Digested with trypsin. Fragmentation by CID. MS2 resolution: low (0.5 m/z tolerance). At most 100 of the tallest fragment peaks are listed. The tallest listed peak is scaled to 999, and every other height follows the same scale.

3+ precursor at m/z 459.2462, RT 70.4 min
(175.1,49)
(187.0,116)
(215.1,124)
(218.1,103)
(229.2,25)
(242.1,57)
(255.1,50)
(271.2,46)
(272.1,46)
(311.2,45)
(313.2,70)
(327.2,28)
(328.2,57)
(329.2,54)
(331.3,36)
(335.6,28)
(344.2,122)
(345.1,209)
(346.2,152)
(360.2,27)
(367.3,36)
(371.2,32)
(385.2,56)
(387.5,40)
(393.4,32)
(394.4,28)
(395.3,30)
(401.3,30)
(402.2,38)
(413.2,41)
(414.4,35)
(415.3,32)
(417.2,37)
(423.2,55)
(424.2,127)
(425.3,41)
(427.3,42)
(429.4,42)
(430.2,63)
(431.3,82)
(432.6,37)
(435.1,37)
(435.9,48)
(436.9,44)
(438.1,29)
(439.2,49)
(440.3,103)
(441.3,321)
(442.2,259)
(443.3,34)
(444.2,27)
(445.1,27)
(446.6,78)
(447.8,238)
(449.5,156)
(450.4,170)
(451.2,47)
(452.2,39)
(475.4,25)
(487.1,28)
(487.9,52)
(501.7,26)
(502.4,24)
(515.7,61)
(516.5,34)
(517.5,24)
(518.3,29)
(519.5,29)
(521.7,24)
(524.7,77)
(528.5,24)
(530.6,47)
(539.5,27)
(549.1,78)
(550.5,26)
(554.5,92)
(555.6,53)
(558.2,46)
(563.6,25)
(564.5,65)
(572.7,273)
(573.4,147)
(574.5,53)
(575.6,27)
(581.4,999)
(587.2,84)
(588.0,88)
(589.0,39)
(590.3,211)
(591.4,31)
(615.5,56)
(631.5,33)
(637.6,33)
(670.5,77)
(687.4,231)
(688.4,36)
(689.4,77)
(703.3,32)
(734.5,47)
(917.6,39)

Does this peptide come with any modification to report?
Nope.

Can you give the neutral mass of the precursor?
1374.717 Da, which is the difference m/z − 1.00728 multiplied by 3.

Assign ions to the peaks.
218.1 y2 | 346.2 y3 | 573.4 y5 | 687.4 y6 | 344.2 y6^2+ | 581.4 y10^2+ | 215.1 b2 | 590.3 b5 | 689.4 b6 | 345.1 b6^2+ | 441.3 y4-H2O | 450.4 b8-H2O^2+ | 187.0 a2 | 574.5 y5 13C | 591.4 b5 13C | 688.4 y6 13C

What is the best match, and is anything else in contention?
DVIDFVNNIQAK 0.99

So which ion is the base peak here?
The peak at m/z 581.4 is y10^2+: the last 10 residues (IDFVNNIQAK), charge 2+.

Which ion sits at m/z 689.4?
Identity of m/z 689.4: b6 - the first 6 residues (DVIDFV), charge 1+.

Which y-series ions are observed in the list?
y2, y3, y5, y6 and y10.